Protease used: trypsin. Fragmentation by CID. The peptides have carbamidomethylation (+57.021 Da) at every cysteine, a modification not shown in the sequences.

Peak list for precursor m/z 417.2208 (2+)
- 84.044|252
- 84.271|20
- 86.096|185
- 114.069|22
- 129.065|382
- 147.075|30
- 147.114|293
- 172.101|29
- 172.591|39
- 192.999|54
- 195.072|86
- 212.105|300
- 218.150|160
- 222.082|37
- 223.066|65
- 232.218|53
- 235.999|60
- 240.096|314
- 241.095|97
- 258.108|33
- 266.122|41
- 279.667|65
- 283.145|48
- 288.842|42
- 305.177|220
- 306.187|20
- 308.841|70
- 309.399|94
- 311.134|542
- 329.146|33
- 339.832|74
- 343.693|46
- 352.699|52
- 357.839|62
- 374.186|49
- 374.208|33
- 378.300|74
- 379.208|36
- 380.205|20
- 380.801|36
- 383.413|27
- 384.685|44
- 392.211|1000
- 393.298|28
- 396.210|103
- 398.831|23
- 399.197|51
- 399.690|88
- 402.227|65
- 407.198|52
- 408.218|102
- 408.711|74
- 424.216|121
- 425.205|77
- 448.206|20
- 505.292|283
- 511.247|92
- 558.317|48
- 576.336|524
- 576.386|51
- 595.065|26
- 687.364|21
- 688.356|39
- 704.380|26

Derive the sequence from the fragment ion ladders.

The 2+ precursor at m/z 417.2208 corresponds to a neutral mass of 832.427 Da.

y series, reading in from the C-terminus, initial value water plus a proton (19.018):
y1 147.114: +128.096 = K
y2 218.150: +71.036 = A
y3 305.177: +87.027 = S
y4 392.211: +87.034 = S
y5 505.292: +113.081 = L/I
y6 576.336: +71.044 = A
The last y ion falls 257.10 short of MH+, which corresponds to a gap that could be A + W, or C(+57.02) + P, or E + Q

Here is the b series, read from the N-terminus and starting from a proton (1.007):
b2 258.108: +257.101 = a gap that could be A + W, or C(+57.02) + P, or E + Q
b3 329.146: +71.038 = A

These steps get as far as <gap 257.101>ALSSAK, leaving the gaps open. Any L could be I.

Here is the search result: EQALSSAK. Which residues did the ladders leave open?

Gap 257.101 -> EQ (257.101)
The whole peptide comes to 832.429 Da, against 832.427 measured.

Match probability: 0.99
Marked peaks: immonium E-H2O (84.044); immonium L/I (86.096); y1 (147.114); y2 (218.150); b2-H2O (240.096); b2 (258.108); y6-H2O 2+ (279.667); y3 (305.177); b3-H2O (311.134); b3 (329.146); y7-H2O 2+ (343.693); y7 2+ (352.699); y4-H2O (374.208); y4 (392.211); precursor-H2O 2+ (408.218); precursor-NH3 2+ (408.711); b4-H2O (424.216); b4-NH3 (425.205); y5 (505.292); b5-H2O (511.247); y6-H2O (558.317); y6 (576.336); y7-NH3 (687.364)